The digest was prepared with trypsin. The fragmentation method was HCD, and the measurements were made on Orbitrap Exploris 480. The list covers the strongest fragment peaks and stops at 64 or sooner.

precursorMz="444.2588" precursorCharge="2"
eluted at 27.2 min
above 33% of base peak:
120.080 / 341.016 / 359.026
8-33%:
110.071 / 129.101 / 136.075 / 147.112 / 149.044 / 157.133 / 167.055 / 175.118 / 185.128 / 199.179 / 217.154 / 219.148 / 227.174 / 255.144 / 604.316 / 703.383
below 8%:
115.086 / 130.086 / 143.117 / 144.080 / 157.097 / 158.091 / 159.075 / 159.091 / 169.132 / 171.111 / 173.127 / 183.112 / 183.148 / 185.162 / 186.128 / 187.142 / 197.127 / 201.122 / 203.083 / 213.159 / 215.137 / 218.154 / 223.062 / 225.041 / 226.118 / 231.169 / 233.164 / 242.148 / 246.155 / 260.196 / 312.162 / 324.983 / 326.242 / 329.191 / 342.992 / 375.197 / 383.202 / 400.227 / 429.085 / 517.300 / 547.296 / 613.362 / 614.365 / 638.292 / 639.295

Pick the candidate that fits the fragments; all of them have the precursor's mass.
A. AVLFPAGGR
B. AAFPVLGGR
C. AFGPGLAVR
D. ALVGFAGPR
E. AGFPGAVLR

Candidate D: ALVGFAGPR.

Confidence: secure
Matched peaks: 175.118 y1, 329.191 y3, 400.227 y4, 547.296 y5, 604.316 y6, 703.383 y7, 185.128 b2, 158.091 y1-NH3, 255.144 y2-NH3, 312.162 y3-NH3, 383.202 y4-NH3, 157.133 a2, 226.118 AGP internal, 375.197 VGFA internal, 120.080 immonium F